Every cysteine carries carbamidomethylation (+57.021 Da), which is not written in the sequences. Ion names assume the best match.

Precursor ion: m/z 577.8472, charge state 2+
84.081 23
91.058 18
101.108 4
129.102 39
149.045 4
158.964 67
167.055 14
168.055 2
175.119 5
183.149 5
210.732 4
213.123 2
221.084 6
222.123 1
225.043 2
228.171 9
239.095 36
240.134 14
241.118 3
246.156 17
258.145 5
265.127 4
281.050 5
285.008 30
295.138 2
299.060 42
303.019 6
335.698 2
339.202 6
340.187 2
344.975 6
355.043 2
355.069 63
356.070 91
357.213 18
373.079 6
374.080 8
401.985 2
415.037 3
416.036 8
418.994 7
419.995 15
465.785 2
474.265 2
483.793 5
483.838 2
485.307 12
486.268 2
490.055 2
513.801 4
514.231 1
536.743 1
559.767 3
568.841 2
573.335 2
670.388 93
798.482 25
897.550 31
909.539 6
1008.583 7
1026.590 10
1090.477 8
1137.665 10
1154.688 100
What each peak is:
- imm(K-NH3), 84.081
- a1, 101.108
- y1, 175.119
- b2-H2O, 240.134
- b2-NH3, 241.118
- y2, 246.156
- b2, 258.145
- y6^2, 335.698
- b3-H2O, 339.202
- b3-NH3, 340.187
- b3, 357.213
- y4, 474.265
- b4, 485.307
- y9^2, 513.801
- precursor-H2O^2, 568.841
- y5, 573.335
- y6, 670.388
- y7, 798.482
- y8, 897.550
- b8, 909.539
- y9-H2O, 1008.583
- y9, 1026.590
- precursor, 1154.688
Peptide matches:
1. KEVKPVVEAR | secure
Modified residues: none
Mass error: -1.8 ppm
Share of listed intensity explained: 42%
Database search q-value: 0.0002
Protein's organism: Candidatus Nitrosocaldus
Order taken from the database: V7-E8

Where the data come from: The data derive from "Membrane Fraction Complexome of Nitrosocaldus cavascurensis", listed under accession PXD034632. Sample from Candidatus Nitrosocaldus cavascurensis. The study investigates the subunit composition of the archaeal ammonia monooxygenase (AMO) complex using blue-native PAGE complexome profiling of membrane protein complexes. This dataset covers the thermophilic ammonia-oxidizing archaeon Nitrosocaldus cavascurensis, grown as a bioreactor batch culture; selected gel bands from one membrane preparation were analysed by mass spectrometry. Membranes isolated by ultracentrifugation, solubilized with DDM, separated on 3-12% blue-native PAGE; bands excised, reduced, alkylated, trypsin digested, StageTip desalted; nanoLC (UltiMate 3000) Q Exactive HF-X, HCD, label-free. Proteolysis: trypsin. Multiply charged fragments may be listed at their singly charged m/z, since the data were charge-deconvoluted.